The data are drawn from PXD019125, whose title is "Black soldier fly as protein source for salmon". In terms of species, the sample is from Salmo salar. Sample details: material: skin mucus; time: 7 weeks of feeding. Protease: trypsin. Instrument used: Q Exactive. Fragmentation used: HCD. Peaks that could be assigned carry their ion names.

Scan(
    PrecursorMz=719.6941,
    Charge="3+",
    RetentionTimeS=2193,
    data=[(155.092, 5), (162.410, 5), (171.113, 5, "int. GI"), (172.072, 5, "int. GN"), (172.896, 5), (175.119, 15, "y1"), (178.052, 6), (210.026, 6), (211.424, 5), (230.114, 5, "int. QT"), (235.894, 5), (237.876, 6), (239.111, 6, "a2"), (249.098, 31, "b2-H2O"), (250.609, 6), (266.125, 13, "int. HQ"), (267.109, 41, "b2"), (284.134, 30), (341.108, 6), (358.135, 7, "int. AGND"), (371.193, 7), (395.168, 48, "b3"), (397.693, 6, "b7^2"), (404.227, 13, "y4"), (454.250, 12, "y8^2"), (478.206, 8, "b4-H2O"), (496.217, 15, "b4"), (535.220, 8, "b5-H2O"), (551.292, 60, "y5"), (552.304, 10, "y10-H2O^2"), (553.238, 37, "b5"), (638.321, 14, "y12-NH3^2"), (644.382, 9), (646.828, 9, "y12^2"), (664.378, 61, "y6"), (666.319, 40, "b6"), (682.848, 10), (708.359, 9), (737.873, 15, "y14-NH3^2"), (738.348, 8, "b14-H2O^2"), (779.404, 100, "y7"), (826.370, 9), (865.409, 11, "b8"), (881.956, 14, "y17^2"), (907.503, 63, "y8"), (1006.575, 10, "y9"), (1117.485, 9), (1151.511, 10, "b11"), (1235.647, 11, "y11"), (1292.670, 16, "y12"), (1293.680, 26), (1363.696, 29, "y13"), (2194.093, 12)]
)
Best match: (ac)-SHQTGIQAGNDVKDIFASAR, probability 0.99
Modified residues: acetylation on the N-terminus
Chemical formula: C91H145N29O32
Calculated mass: 2156.0610 Da
Precursor mass error: -0.3 ppm
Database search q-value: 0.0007
Source protein: Twinfilin-1 (TWF1, B5X2M7)
Protein positions: 2-21
Organism: Salmo salar
Measured neutral mass: 2156.060 Da
Order not shown by the fragments: S1-H2, N10-D11, A17-A19